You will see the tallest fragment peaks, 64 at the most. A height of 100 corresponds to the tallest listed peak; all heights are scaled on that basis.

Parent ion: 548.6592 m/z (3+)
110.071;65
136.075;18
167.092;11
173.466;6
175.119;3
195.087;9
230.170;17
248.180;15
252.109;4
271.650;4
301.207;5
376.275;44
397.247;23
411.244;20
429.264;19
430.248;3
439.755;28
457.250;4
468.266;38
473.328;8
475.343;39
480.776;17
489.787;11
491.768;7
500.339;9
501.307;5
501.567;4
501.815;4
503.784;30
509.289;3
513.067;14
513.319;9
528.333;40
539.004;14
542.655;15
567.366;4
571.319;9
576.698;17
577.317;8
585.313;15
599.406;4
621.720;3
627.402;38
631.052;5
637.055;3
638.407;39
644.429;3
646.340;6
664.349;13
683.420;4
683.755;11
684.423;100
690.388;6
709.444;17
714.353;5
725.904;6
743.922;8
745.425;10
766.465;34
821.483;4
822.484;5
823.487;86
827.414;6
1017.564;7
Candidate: [TMT6plex]-AQVVGHGGAYVK[TMT6plex] - 99%
Modified residues: a TMT 6/10/11-plex tag on the N-terminus and a TMT 6/10/11-plex tag on K12
Chemical formula: C69[13C]8H124N18[15N]2O19
Share of listed intensity explained: 75%
Cleavages seen: 11 of 11
Protein match: K Homology domain-containing protein (CTHT_0008720, G0S047)
Organism: Chaetomium thermophilum
Observed mass: 1642.956 Da
Fragment ions:
110.071;65 = imm H
136.075;18 = imm Y
167.092;11 = GH-CO internal
173.466;6 = ?
175.119;3 = ?
195.087;9 = GH internal
230.170;17 = intact tag
248.180;15 = ?
252.109;4 = GHG internal
271.650;4 = ?
301.207;5 = b1
376.275;44 = y1
397.247;23 = ?
411.244;20 = b6++
429.264;19 = b2
430.248;3 = ?
439.755;28 = b7++
457.250;4 = ?
468.266;38 = b8++
473.328;8 = ?
475.343;39 = y2
480.776;17 = y7++
489.787;11 = ?
491.768;7 = ?
500.339;9 = a3
501.307;5 = ?
501.567;4 = ?
501.815;4 = ?
503.784;30 = b9++
509.289;3 = y8++
513.067;14 = ?
513.319;9 = ?
528.333;40 = b3
539.004;14 = ?
542.655;15 = prec-H2O+++
567.366;4 = ?
571.319;9 = ?
576.698;17 = ?
577.317;8 = ?
585.313;15 = b10++
599.406;4 = a4
621.720;3 = ?
627.402;38 = b4
631.052;5 = ?
637.055;3 = ?
638.407;39 = y3
644.429;3 = ?
646.340;6 = ?
664.349;13 = ?
683.420;4 = ?
683.755;11 = ?
684.423;100 = b5
690.388;6 = ?
709.444;17 = y4
714.353;5 = ?
725.904;6 = ?
743.922;8 = ?
745.425;10 = ?
766.465;34 = y5
821.483;4 = b6
822.484;5 = prec++
823.487;86 = y6
827.414;6 = ?
1017.564;7 = y8

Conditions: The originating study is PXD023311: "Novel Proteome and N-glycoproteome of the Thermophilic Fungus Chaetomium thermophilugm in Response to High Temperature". Species of origin: Thermochaetoides thermophila. The sample: strain: CGMCC 3.17990; material: mycelium; medium: CCM medium; time: 3 days growth; temperature: 30, 50 and 55 °C mixed in one TMT set; fraction: 17. Digestion protease: trypsin. The instrument in this experiment was Q Exactive Plus; ions were fragmented by HCD.